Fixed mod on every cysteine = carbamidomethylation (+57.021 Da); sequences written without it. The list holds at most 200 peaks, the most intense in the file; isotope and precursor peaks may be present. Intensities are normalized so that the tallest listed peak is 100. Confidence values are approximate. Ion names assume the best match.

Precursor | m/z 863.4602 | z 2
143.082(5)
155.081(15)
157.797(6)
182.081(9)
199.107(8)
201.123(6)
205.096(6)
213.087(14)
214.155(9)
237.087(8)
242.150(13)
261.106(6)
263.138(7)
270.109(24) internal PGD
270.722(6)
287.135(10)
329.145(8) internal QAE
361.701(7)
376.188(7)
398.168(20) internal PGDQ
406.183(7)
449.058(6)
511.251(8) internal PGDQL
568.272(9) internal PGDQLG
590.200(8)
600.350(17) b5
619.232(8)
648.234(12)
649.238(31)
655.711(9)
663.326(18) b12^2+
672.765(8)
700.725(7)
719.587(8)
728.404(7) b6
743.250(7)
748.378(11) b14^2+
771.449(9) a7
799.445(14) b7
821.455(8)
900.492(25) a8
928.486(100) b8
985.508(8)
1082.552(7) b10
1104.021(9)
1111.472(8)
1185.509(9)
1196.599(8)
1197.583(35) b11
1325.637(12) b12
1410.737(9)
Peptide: RKTVDQAEPGDQLGVL
How sure: near certain
Other contenders: n/a
Modifications: none
Molecular formula: C73H124N22O26
Precursor mass error: +0.1 ppm
Explained intensity: 51%
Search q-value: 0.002
Residues the ladder does not order: R1-D5, P9-G10, L13-G14, V15-L16

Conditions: The sample under study is from Caenorhabditis elegans. Recorded for this sample: strain: syp-4::ha(ie29); gfp::cosa-1(meIs8); genotype: HA-tagged SYP-4, GFP-tagged COSA-1; material: meiotic nuclei from germline; time: young adult (48 hours after L1); medium: peptone-enriched nematode growth medium with E. coli OP50; treatment: bait: anti-HA antibody (SYP-4::HA); extract: anti-HA immunoprecipitation, in-gel digestion. The digest was prepared with chymotrypsin.